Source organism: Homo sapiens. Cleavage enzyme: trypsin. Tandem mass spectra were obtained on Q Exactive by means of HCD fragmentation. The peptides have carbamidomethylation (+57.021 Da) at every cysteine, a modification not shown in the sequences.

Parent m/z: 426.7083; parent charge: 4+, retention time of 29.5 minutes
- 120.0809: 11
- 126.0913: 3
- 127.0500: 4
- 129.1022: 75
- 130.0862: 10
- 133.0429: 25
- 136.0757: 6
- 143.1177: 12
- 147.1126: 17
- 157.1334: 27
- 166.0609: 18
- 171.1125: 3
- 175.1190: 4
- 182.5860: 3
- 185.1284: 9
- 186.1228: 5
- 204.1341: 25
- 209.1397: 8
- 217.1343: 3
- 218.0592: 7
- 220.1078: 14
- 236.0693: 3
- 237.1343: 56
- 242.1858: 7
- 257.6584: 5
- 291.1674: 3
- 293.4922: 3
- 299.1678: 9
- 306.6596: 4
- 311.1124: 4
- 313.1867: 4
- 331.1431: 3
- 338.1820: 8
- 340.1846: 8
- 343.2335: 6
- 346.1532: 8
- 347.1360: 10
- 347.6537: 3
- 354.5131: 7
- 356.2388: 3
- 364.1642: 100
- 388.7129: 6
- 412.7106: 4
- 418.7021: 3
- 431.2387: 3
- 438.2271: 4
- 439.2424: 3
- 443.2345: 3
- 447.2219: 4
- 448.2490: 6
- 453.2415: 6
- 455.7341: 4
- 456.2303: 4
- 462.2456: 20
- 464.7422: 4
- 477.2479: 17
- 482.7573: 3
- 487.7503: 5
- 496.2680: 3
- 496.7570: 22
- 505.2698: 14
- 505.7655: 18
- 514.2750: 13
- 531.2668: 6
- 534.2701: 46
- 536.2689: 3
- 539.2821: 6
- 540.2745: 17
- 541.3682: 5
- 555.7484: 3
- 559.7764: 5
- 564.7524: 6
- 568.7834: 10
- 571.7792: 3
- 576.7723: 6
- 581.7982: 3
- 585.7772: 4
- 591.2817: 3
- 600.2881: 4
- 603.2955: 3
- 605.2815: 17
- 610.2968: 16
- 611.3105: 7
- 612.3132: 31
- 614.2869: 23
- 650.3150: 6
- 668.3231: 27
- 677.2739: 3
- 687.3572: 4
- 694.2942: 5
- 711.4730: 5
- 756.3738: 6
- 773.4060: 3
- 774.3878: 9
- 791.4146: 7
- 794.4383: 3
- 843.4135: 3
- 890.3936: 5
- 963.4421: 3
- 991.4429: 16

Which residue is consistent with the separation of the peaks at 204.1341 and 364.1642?
Delta = 160.0301; match: cysteine (C) with carbamidomethylation (residue mass 160.0306).

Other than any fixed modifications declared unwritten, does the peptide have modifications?
Negative.

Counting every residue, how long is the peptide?
Residue count: 15.

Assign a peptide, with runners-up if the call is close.
VHTGQRPFSCGICGK (confidence 99%)

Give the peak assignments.
y1 = 147.11 | y2 = 204.13 | y3 = 364.16 | y3^2+ = 182.59 | y4 = 477.25 | y5 = 534.27 | y6 = 694.29 | y6^2+ = 347.65 | y10^2+ = 591.28 | b2 = 237.13 | b3 = 338.18 | b6^2+ = 340.18 | b7^2+ = 388.71 | b8^2+ = 462.25 | b9^2+ = 505.77 | b10^2+ = 585.78 | b11^2+ = 614.29 | y1-H2O = 129.10 | y1-NH3 = 130.09 | y2-H2O = 186.12 | y3-H2O = 346.15 | y3-NH3 = 347.14 | y6-NH3 = 677.27 | b8-H2O^2+ = 453.24 | b9-H2O^2+ = 496.76 | b10-H2O^2+ = 576.77 | b11-H2O^2+ = 605.28 | a2 = 209.14 | int. GI-CO = 143.12 | int. GI = 171.11 | int. CG = 218.06 | int. CGI = 331.14 | int. GQRP = 439.24 | int. TGQR = 443.23 | imm. F = 120.08 | imm. C(cam) = 133.04

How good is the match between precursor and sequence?
The calculated m/z comes out at 426.7081, for an error of +0.5 ppm.

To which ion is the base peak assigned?
The identity of the m/z 364.1642 peak is y3: the last 3 residues (CGK), charge 1+.